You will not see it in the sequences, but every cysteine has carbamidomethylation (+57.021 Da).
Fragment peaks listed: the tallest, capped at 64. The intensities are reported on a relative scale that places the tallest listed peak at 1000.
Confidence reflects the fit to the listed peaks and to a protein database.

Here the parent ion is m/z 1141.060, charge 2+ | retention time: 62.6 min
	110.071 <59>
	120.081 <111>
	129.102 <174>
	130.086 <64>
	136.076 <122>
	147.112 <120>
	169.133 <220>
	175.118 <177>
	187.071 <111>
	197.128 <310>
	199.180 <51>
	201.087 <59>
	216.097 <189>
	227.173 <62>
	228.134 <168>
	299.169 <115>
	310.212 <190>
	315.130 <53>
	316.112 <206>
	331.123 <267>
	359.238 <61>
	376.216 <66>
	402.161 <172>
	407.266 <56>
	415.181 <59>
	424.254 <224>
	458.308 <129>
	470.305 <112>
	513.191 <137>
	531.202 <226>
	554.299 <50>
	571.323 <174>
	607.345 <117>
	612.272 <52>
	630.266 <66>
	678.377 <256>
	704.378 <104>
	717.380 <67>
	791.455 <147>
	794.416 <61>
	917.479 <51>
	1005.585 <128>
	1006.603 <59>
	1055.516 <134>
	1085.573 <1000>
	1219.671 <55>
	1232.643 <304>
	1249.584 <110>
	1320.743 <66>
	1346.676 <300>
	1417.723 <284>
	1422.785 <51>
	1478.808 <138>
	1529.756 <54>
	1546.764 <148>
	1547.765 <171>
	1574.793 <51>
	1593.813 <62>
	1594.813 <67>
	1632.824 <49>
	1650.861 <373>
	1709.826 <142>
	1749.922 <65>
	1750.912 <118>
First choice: PVLNFYEANFPANVMDVIAR isolated at M+1 (fairly high)
Modifications: none
Chemical formula: C105H158N26O29S
Bonds covered: 14 of 19
Taxon: Homo sapiens
Neutral mass: 2280.105 Da (M+1 peak)
Assigned peaks:
175.118 y1
359.238 y3
458.308 y4
704.378 y6
917.479 y8
1085.573 y10
1232.643 y11
1346.676 y12
1417.723 y13
1546.764 y14
1709.826 y15
197.128 b2
310.212 b3
424.254 b4
571.323 b5
554.299 b5-NH3
169.133 a2
201.087 int EA
228.134 int LN
315.130 int EAN
120.081 F immonium
136.076 Y immonium
1547.765 y14 iso1

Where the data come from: The analysed material came from Homo sapiens. Proteins were proteolysed with trypsin. Method used for fragmentation: HCD.